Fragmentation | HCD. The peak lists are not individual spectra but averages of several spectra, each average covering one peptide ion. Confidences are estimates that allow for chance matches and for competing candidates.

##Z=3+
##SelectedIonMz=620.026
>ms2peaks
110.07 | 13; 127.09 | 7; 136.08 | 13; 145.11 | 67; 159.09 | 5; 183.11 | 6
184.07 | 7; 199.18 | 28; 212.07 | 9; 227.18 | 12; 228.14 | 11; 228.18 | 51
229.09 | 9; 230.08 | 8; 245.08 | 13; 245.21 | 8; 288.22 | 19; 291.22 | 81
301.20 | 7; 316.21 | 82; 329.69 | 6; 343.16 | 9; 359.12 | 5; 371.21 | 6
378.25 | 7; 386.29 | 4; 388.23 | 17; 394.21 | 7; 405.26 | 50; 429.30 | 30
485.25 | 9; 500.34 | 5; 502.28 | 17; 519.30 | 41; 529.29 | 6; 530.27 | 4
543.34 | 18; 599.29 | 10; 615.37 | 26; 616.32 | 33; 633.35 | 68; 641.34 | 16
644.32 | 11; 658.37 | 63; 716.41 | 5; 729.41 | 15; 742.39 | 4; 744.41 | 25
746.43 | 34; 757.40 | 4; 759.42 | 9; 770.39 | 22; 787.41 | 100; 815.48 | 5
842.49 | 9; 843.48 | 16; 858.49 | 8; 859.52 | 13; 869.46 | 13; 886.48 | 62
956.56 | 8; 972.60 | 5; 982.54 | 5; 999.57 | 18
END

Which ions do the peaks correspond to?
145.11 = whole tag, 199.18 = int II-CO, 227.18 = int II, 228.14 = int LN, 229.09 = int NN, 291.22 = y(1), 388.23 = y(2)-NH3, 405.26 = y(2), 502.28 = y(3)-NH3, 519.30 = y(3), 616.32 = y(4)-NH3, 633.35 = y(4), 729.41 = y(5)-NH3, 746.43 = y(5), 759.42 = a(6), 770.39 = b(6)-NH3, 787.41 = b(6), 842.49 = y(6)-NH3, 858.49 = a(7), 859.52 = y(6), 869.46 = b(7)-NH3, 886.48 = b(7), 972.60 = y(7), 982.54 = b(8)-NH3, 999.57 = b(8)

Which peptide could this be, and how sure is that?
{"[+144.1021]-DVNSLNVIILNNNK[+144.1021]": 0.99}

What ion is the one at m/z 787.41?
The peak at m/z 787.41 is b(6): the first 6 residues (DVNSLN), charge 1+.

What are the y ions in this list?
y1, y2, y3, y4, y5, y6 and y7.